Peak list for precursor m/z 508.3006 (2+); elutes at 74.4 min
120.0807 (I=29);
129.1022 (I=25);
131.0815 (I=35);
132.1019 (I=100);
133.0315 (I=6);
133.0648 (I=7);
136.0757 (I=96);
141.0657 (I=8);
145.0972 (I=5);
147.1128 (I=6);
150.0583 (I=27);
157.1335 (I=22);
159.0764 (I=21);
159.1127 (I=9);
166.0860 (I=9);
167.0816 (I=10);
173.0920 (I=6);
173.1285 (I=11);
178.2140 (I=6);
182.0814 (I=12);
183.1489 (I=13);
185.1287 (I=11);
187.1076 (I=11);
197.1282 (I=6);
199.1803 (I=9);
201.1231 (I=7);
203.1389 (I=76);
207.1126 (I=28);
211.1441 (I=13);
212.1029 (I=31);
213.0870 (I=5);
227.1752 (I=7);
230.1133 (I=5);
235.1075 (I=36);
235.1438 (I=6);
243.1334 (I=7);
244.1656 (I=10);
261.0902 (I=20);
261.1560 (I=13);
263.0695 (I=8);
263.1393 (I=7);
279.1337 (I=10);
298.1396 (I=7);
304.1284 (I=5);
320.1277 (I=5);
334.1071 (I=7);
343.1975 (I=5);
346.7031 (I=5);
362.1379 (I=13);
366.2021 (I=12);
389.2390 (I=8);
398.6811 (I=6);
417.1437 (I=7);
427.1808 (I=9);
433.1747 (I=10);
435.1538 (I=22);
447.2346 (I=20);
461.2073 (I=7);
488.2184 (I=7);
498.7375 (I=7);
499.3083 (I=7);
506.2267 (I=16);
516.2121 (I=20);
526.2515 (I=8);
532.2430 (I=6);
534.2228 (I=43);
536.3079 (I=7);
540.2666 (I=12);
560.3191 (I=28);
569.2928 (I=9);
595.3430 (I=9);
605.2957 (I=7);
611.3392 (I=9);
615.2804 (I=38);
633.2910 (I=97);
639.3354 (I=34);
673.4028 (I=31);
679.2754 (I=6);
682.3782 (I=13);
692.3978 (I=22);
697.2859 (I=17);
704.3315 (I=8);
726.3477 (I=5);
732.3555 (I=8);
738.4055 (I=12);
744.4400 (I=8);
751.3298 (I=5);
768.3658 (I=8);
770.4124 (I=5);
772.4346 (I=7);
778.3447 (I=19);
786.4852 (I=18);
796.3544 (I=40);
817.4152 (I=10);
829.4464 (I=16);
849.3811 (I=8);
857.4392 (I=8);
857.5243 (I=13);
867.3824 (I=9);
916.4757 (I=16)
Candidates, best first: {"GTALLLWNK": "good, 90%"}
PTMs: none
Molecular formula: C48H78N12O12
Calculated mass: 1014.5862 Da
Precursor mass error: +0.4 ppm
Matched intensity: 16%
From protein: NFAT activation molecule 1 (NFAM1, Q8NET5)
Order taken from the database: G1-T2
Peaks accounted for:
131.0815 → a2
212.1029 → b3-H2O
673.4028 → y5
560.3191 → y4
129.1022 → y1-H2O
159.0764 → b2
447.2346 → y3
786.4852 → y6
857.5243 → y7
261.1560 → y2
141.0657 → b2-H2O
147.1128 → y1
230.1133 → b3
343.1975 → b4

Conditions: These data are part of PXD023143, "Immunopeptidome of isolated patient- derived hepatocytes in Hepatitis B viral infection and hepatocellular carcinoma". The biological source of the sample is Homo sapiens. Sample details: extract: HLA-I bound peptides (immunoprecipitation). No protease was used to prepare these peptides. Data were collected with HCD fragmentation on Orbitrap Fusion Lumos.